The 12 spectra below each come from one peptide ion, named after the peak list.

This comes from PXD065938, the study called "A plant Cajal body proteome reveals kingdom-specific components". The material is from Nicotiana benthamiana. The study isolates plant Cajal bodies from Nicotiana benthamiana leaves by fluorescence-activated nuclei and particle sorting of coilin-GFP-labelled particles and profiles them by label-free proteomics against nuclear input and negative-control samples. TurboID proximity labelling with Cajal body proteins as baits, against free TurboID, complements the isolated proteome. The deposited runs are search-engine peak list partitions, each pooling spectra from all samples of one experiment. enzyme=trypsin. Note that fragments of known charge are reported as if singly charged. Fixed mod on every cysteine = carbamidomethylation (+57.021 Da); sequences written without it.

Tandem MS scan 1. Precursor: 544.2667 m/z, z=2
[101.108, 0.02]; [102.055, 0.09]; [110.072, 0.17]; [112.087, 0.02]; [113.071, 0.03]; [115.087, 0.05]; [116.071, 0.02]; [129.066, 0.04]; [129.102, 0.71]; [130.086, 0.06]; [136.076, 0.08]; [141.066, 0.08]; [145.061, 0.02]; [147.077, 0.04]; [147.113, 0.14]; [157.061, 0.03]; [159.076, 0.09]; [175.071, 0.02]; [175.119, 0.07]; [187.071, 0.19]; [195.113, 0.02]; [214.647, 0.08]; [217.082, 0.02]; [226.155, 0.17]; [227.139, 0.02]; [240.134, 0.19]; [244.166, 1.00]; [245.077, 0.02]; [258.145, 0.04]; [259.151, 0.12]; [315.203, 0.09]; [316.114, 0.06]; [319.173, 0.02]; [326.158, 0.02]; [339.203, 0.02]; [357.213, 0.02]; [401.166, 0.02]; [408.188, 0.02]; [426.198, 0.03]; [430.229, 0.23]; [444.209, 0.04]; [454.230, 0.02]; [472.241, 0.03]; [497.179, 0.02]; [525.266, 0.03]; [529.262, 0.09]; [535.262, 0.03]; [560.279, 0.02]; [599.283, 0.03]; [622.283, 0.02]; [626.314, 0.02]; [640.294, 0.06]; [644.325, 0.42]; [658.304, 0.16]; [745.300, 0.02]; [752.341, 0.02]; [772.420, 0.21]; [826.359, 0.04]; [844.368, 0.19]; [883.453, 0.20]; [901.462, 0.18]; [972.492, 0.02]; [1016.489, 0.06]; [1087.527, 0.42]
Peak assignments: y2 at 244.166, y1-H2O at 129.102, y6 at 644.325, prec at 1087.527, y4 at 430.229, y7 at 772.420, y8-H2O at 883.453, b2 at 187.071, b8 at 844.368, internal-EK-H2O at 240.134, y8 at 901.462, y2-H2O at 226.155, b6 at 658.304, y1 at 147.113, imm(E) at 102.055, a2 at 159.076, y1-NH3 at 130.086, b6-H2O at 640.294, y9 at 1016.489, b3 at 316.114, internal-EK at 258.145, b4 at 444.209, b8-H2O at 826.359, b4-H2O at 426.198, internal-DEKV at 472.241, b5-H2O at 525.266, prec-H2O 2+ at 535.262, internal-DE at 245.077, internal-VDGE at 401.166, internal-EKV at 357.213, internal-DE-CO at 217.082, imm(K) at 101.108, y2-NH3 at 227.139, y6-H2O at 626.314, internal-EKV-H2O at 339.203
Top hit: ADEKVDGEPK (99%)
Elemental formula: C45H74N12O19
Intensity explained: 80%
Cleavages seen: 7 of 9

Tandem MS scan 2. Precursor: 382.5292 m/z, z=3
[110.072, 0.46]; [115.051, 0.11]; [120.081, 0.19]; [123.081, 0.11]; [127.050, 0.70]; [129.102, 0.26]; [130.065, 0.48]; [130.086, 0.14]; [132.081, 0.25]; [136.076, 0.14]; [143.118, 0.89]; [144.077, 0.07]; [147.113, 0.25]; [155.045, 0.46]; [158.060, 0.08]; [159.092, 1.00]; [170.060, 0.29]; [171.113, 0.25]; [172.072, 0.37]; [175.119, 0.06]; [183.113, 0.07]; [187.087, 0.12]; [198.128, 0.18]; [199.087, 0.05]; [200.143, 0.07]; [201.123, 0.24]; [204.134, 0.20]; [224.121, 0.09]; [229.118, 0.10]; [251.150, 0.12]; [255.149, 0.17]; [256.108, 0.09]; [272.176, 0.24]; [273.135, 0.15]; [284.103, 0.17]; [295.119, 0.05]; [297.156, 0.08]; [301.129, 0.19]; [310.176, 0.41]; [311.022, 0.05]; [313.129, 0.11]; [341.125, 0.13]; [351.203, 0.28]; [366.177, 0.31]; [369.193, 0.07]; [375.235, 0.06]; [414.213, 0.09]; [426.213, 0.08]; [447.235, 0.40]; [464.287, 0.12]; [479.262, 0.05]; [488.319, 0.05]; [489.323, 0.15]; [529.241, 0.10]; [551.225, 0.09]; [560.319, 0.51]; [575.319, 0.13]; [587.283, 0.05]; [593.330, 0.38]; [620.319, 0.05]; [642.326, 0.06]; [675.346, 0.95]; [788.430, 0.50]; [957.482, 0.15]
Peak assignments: imm(W) at 159.092, y5 at 675.346, y4 at 560.319, y6 at 788.430, imm(H) at 110.072, b2-NH3 at 155.045, y2 at 310.176, y3 at 447.235, b2 at 172.072, internal-DLH at 366.177, y1-H2O at 129.102, y1 at 147.113, internal-LD-CO at 201.123, internal-NW at 301.129, y7-NH3 at 957.482, internal-NW-CO at 273.135, imm(Y) at 136.076, y1-NH3 at 130.086, b3-NH3 at 341.125, internal-LH at 251.150, internal-NWLD at 529.241, internal-LD at 229.118, y3 2+ at 224.121, internal-NWL at 414.213, a2 at 144.077, internal-LDLH at 479.262
Top hit: GNWLDLHYK (99%)
Elemental formula: C54H76N14O14
Intensity explained: 54%
Cleavages seen: 7 of 8

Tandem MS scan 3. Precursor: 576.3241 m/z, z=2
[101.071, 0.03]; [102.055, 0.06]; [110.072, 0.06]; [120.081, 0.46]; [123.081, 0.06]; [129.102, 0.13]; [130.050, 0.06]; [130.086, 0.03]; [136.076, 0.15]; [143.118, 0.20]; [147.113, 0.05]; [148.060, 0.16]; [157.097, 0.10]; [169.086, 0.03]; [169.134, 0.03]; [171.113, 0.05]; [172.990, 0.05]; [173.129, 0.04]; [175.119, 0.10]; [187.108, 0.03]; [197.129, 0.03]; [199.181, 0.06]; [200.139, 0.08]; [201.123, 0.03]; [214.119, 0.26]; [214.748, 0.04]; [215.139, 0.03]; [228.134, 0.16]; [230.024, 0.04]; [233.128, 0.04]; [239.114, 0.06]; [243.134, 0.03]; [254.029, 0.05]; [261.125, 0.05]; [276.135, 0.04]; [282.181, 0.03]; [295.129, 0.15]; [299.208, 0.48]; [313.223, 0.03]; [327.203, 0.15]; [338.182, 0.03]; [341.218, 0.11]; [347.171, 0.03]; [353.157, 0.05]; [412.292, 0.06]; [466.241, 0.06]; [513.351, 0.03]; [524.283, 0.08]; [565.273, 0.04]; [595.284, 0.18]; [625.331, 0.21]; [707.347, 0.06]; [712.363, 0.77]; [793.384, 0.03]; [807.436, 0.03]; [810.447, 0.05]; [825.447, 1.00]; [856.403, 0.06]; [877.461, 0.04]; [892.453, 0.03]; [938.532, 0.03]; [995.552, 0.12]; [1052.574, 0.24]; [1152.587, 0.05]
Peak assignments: y7 at 825.447, y6 at 712.363, a4 at 299.208, b3 at 214.119, y10 at 1052.574, y5 at 625.331, internal-GI-CO at 143.118, internal-GGI at 228.134, b4 at 327.203, imm(Y) at 136.076, a2 at 129.102, y9 at 995.552, internal-GGIL at 341.218, y1 at 175.119, b2 at 157.097, y4 at 524.283, internal-GI at 171.113, internal-LS-CO at 173.129, y8 at 938.532, internal-LS at 201.123, y2 at 338.182, y7-H2O at 807.436, internal-SV at 187.108
Top hit: VGGILSTSVYR (99%)
Elemental formula: C51H86N14O16
Intensity explained: 63%
Cleavages seen: 9 of 10

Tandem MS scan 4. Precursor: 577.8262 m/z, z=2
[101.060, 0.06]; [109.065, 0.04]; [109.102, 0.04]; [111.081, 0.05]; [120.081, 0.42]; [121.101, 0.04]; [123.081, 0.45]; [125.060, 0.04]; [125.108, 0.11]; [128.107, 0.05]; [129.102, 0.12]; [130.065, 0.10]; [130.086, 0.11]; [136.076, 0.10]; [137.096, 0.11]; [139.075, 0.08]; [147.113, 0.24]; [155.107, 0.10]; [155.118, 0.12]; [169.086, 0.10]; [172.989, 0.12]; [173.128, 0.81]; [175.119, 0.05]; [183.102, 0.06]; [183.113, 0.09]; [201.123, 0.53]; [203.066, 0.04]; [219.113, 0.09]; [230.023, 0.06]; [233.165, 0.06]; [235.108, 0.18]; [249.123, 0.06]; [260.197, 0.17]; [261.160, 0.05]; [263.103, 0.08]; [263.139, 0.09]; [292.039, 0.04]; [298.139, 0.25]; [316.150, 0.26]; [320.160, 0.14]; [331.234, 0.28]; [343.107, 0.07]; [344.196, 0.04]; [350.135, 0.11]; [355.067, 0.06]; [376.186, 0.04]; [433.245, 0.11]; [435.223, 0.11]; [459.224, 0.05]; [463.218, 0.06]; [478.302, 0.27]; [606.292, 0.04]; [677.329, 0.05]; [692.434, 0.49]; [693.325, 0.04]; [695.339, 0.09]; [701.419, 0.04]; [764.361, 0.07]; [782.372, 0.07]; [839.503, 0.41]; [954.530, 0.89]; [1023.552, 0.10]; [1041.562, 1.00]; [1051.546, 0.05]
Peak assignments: y9 at 1041.562, y8 at 954.530, a2 at 173.128, b2 at 201.123, y6 at 692.434, imm(F) at 120.081, y7 at 839.503, y3 at 331.234, y4 at 478.302, b3 at 316.150, b3-H2O at 298.139, y1 at 147.113, internal-DF-CO at 235.108, y2 at 260.197, internal-TFA at 320.160, y1-H2O at 129.102, internal-LTFA at 433.245, y1-NH3 at 130.086, a4 at 435.223, internal-SDF at 350.135, y9-H2O at 1023.552, internal-FA at 219.113, b2-H2O at 183.113, internal-DF at 263.103, internal-FL-CO at 233.165, b4 at 463.218, internal-TF at 249.123, internal-FL at 261.160, internal-SD at 203.066, internal-DFL at 376.186
Top hit: LSDFLTFALK (99%)
Elemental formula: C56H87N11O15
Intensity explained: 74%
Cleavages seen: 8 of 9

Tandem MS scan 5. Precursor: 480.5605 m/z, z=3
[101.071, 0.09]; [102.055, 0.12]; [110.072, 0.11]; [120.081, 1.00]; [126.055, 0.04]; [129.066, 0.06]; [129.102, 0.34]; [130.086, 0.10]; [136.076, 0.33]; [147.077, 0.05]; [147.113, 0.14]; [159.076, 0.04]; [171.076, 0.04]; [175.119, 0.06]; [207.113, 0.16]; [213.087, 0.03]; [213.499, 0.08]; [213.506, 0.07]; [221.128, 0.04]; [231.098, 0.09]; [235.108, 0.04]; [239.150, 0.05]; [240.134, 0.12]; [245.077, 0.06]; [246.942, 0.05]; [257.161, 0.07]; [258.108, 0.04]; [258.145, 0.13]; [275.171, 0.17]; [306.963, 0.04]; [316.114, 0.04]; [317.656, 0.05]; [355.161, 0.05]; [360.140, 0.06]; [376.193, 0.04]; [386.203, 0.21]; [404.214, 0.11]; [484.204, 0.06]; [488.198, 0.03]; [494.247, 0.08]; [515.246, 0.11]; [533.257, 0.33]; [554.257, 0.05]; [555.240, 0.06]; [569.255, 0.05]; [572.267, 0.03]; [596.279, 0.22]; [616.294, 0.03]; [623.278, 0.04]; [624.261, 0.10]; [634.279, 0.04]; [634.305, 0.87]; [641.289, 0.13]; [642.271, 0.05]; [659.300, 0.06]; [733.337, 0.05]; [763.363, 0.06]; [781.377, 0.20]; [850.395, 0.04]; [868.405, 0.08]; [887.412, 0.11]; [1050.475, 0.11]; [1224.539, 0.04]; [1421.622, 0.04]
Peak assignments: b2-H2O 2+ at 120.081, y5 at 634.305, y1-H2O at 129.102, y4 at 533.257, y3-H2O at 386.203, y6 at 781.377, y2 at 275.171, internal-SF-CO at 207.113, y1 at 147.113, b6-H2O at 641.289, y2-NH3 at 258.145, b2-NH3 at 240.134, imm(E) at 102.055, y3 at 404.214, y9-H2O at 1050.475, y4-H2O at 515.246, y1-NH3 at 130.086, a1 at 101.071, internal-TE at 231.098, y7 at 868.405, b2 at 257.161, b6 at 659.300, y6-H2O at 763.363, internal-DE at 245.077, b5-NH3 at 555.240, b4-NH3 at 484.204, internal-TEE at 360.140, b2-H2O at 239.150, b6-NH3 at 642.271, b5-H2O at 554.257, b3-NH3 at 355.161, y5 2+ at 317.656, internal-EQ at 258.108, internal-SF at 235.108, internal-DEA at 316.114, y7-H2O at 850.395, internal-AS at 159.076, internal-TEEQ at 488.198, internal-TE-H2O at 213.087, b5 at 572.267, y5-H2O at 616.294
Top hit: QKDEASFTEEQK (99%)
Elemental formula: C60H94N16O25
Intensity explained: 76%
Cleavages seen: 8 of 11

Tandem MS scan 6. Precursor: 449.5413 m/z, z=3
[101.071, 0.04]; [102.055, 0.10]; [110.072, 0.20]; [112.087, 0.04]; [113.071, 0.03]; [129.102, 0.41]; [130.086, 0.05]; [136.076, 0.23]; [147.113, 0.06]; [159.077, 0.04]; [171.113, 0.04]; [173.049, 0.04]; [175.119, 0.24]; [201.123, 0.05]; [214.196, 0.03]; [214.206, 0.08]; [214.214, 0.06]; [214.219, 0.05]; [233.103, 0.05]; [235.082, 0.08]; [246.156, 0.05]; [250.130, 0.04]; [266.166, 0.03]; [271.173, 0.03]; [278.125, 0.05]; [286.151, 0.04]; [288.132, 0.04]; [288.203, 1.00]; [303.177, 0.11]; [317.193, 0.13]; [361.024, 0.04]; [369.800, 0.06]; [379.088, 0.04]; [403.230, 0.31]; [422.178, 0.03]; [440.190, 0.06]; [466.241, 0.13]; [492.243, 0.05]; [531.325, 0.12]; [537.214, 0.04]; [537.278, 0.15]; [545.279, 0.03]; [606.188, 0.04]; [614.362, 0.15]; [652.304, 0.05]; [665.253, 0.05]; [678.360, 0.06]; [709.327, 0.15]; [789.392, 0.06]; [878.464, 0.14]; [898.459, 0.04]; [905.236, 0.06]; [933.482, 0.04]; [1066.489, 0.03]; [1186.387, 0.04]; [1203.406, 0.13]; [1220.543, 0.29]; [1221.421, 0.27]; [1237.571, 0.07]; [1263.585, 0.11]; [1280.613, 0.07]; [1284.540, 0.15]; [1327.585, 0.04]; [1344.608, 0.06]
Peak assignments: y1 at 175.119, imm(Y) at 136.076, imm(H) at 110.072, y6 at 709.327, y4 at 537.278, y3 at 466.241, y2 at 303.177, b4 at 440.190, y5 at 652.304, a1 at 101.071, y2-NH3 at 286.151, imm(R-NH3) at 112.087, b4-H2O at 422.178
Top hit: QHSSPTGDAYQR (99%)
Elemental formula: C55H83N19O21
Intensity explained: 22%
Cleavages seen: 7 of 11

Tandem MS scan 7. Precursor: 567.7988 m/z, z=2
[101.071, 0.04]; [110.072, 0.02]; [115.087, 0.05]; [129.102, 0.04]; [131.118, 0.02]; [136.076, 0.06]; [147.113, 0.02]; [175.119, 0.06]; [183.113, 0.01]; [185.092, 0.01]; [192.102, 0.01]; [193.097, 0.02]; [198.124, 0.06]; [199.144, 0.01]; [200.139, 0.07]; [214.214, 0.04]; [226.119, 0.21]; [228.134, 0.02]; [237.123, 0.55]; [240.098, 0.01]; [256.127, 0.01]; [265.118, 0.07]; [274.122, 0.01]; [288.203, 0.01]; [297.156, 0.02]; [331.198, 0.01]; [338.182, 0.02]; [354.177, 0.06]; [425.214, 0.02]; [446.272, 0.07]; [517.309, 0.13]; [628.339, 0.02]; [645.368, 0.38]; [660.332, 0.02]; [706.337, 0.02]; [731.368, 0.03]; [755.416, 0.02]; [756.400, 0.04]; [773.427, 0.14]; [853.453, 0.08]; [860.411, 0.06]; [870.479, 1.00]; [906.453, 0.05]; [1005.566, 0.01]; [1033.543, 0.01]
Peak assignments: y8 at 870.479, a2 at 237.123, y6 at 645.368, internal-PQ at 226.119, y7 at 773.427, y5 at 517.309, y8-NH3 at 853.453, b2 at 265.118, y4 at 446.272, imm(Y) at 136.076, y1 at 175.119, internal-PQ-CO at 198.124, internal-PQQ at 354.177, y7-NH3 at 756.400, imm(Q) at 101.071, y7-H2O at 755.416, y6-NH3 at 628.339, internal-PQQA at 425.214, y9 at 1033.543, y2 at 288.203
Top hit: TYPQQAGTIR (99%)
Elemental formula: C49H79N15O16
Intensity explained: 83%
Cleavages seen: 8 of 9

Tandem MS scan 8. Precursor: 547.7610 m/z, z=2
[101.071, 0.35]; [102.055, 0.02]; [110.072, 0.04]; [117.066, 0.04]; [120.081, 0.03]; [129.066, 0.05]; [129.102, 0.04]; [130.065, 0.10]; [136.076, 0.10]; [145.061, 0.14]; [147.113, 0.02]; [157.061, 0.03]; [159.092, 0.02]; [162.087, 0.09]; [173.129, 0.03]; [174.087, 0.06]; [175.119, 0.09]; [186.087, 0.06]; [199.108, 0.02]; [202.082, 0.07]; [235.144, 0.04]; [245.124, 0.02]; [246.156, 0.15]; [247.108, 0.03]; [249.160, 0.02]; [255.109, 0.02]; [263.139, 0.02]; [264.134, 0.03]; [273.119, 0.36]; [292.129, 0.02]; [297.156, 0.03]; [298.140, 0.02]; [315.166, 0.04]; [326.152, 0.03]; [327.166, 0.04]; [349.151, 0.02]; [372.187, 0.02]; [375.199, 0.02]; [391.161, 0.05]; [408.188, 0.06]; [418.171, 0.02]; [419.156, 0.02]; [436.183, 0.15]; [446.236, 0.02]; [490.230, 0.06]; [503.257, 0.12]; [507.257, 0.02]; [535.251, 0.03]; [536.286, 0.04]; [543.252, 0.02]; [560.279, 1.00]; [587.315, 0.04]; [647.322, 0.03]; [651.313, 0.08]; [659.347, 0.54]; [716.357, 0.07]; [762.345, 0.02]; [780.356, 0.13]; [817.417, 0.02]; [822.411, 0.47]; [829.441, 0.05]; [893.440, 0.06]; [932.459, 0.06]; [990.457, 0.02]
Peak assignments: y6 at 780.356, y1 at 175.119, y5 at 651.313, y6-CH4SO at 716.357, b2 at 202.082, a2 at 174.087, y7 at 893.440, y7-CH4SO at 829.441, y4 at 536.286, b3 at 315.166, y5-CH4SO at 587.315, b3-H2O at 297.156, y6-H2O at 762.345, imm(E) at 102.055, b3-NH3 at 298.140
Top hit: NSLEDLM[+15.9949]TR (90%)
Elemental formula: C43H75N13O18S
Intensity explained: 15%
Cleavages seen: 5 of 8

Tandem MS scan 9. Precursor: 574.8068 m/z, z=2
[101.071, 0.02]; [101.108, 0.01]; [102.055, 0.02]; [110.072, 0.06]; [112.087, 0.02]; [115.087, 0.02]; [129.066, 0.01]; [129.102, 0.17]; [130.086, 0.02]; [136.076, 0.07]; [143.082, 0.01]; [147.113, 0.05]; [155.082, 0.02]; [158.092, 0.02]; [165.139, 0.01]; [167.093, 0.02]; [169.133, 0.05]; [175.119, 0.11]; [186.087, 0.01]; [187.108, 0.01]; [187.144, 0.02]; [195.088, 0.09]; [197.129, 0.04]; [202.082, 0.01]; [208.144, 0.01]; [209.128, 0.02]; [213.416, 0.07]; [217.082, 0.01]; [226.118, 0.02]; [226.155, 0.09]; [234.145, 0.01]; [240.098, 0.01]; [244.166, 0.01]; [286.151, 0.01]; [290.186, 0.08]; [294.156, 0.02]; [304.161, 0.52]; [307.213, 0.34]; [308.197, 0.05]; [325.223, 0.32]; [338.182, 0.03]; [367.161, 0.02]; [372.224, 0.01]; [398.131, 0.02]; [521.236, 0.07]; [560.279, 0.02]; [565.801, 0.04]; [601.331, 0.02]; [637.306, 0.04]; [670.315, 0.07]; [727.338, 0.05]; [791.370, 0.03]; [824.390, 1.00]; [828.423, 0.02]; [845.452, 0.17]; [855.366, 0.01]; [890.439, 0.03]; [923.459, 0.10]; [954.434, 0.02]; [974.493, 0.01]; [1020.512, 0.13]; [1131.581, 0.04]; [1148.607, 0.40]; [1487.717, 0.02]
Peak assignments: y8 at 824.390, y2 at 304.161, prec at 1148.607, b3-H2O at 307.213, b3 at 325.223, b9 at 845.452, y10 at 1020.512, y1 at 175.119, y9 at 923.459, b2 at 226.155, internal-PGPPGD at 521.236, y6 at 670.315, internal-PV-CO at 169.133, b3-NH3 at 308.197, y7 at 727.338, internal-PV at 197.129, prec-H2O 2+ at 565.801, internal-PPGD at 367.161, imm(E) at 102.055, b2-NH3 at 209.128, y1-NH3 at 158.092, internal-PG at 155.082, imm(R-NH3) at 112.087, b9-NH3 at 828.423, b2-H2O at 208.144, b10 at 974.493, y2-H2O at 286.151, a1 at 101.108
Top hit: KPVPGPPGDER (99%)
Elemental formula: C50H81N15O16
Intensity explained: 77%
Cleavages seen: 7 of 10

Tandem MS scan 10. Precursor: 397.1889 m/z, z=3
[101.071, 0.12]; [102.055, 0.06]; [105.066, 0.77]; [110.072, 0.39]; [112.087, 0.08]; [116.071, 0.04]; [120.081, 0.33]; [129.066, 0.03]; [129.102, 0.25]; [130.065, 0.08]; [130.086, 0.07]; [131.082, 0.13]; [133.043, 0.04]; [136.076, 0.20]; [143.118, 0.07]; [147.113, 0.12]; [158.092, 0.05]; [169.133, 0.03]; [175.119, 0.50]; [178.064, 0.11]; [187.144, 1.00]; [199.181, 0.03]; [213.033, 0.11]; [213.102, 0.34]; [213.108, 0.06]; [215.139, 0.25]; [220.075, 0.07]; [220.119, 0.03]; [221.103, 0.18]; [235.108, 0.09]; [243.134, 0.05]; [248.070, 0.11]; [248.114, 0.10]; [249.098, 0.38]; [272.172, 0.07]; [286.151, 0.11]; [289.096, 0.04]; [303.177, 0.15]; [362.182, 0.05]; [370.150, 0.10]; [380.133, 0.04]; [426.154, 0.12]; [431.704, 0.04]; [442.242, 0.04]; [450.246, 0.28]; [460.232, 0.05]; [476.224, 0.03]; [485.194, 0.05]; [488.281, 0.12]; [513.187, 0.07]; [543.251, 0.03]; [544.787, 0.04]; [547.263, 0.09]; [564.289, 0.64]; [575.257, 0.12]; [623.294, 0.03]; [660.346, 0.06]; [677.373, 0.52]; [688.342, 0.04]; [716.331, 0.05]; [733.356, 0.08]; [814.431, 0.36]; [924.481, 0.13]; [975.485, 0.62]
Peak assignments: y4 at 564.289, y5 at 677.373, y1 at 175.119, imm(H) at 110.072, y6 at 814.431, imm(F) at 120.081, y3 at 450.246, y2 at 303.177, imm(Q) at 101.071, internal-CQH at 426.154, y2-NH3 at 286.151, b2 at 248.070, y4-NH3 at 547.263, imm(R-NH3) at 112.087, b4 at 513.187, a2 at 220.075, y5-NH3 at 660.346, a4 at 485.194, y1-NH3 at 158.092, imm(C(cam)) at 133.043, y8-NH3 2+ at 543.251
Top hit: SCQHLNFQR (99%)
Elemental formula: C49H76N18O15S
Intensity explained: 40%
Cleavages seen: 7 of 8

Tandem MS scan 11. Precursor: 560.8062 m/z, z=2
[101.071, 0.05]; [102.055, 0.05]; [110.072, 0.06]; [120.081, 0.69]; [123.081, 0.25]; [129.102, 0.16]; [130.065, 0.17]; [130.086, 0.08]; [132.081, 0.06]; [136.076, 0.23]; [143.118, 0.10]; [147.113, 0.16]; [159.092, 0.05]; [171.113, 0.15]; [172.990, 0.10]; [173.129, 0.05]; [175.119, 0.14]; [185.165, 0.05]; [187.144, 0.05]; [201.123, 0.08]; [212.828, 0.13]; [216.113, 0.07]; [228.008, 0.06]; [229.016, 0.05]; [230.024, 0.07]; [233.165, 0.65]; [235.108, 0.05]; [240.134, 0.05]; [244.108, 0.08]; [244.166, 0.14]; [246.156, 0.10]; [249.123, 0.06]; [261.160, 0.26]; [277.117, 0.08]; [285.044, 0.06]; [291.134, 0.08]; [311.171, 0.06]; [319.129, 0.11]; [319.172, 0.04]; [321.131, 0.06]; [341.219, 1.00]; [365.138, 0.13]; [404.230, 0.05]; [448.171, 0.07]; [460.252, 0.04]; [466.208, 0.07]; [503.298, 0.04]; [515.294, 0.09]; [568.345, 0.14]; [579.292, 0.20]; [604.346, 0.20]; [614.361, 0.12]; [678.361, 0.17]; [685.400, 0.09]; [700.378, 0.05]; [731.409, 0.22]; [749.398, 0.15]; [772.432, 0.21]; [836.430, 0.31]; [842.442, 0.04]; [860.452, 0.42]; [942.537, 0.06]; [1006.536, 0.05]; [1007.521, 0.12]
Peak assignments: y3 at 341.219, imm(F) at 120.081, a2 at 233.165, y8 at 860.452, b2 at 261.160, imm(Y) at 136.076, y7 at 731.409, y1 at 147.113, y1-H2O at 129.102, internal-GL at 171.113, y2 at 244.166, y6 at 568.345, y9 at 1007.521, internal-GL-CO at 143.118, y1-NH3 at 130.086, internal-FE at 277.117, internal-FE-CO at 249.123, imm(E) at 102.055, y8-H2O at 842.442
Top hit: LFEYGGLPPK (99%)
Elemental formula: C55H81N11O14
Intensity explained: 53%
Cleavages seen: 7 of 9

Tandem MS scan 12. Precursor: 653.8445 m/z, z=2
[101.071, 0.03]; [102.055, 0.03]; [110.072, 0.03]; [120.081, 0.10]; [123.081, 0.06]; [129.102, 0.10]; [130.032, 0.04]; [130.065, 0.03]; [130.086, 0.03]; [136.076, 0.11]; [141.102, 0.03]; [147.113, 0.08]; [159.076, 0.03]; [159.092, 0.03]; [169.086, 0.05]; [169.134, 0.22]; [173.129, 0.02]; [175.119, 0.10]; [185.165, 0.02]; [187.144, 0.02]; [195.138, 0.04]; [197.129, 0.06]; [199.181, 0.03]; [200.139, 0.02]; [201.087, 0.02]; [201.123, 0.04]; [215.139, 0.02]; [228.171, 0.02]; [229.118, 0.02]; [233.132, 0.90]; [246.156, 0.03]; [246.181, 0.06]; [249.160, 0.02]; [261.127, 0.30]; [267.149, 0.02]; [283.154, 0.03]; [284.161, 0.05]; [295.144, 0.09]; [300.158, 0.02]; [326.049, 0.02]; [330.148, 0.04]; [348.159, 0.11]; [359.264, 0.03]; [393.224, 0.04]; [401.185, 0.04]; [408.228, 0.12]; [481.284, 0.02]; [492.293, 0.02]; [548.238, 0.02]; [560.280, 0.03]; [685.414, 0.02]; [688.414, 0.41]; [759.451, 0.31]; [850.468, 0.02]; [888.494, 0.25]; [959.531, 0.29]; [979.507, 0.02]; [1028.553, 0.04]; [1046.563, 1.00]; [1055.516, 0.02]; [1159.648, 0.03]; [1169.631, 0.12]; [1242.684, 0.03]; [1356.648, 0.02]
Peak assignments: y10 at 1046.563, a2 at 233.132, y6 at 688.414, y7 at 759.451, b2 at 261.127, y9 at 959.531, y8 at 888.494, b3 at 348.159, imm(F) at 120.081, y1 at 175.119, b2-CH4SO at 197.129, b3-CH4SO at 284.161, y3 at 393.224, y10-H2O at 1028.553, internal-IS at 201.123, b3-H2O at 330.148, b4-H2O at 401.185, y11 at 1159.648, imm(E) at 102.055, y2 at 246.156, internal-SA at 159.076, internal-AE at 201.087, y4 at 492.293, b9-CH4SO at 850.468, b5 at 548.238, internal-IS-CO at 173.129
Top hit: M[+15.9949]ISAEAPVVFAR (99%)
Elemental formula: C58H95N15O17S
Intensity explained: 71%
Cleavages seen: 10 of 11